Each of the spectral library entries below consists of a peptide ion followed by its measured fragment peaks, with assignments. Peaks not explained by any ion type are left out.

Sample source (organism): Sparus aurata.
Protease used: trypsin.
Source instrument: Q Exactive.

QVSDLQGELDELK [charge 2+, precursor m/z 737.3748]
129.102 25 y1-H2O+
130.086 19 y1-NH3+
147.112 32 y1+
200.139 82 a2+
203.066 21 SD internal
210.123 39 b2-H2O+
211.107 25 b2-NH3+
228.134 34 b2+
260.196 30 y2+
298.139 20 b3-NH3+
315.165 15 b3+
371.227 29 y3-H2O+
389.238 24 y3+
412.182 33 b4-H2O+
413.165 67 b4-NH3+
504.265 29 y4+
803.410 100 y7+
914.444 47 y8-NH3+
931.465 43 y8+
1044.555 17 y9+
1067.491 19 b10-H2O+
1246.605 46 y11+
Match probability: 0.99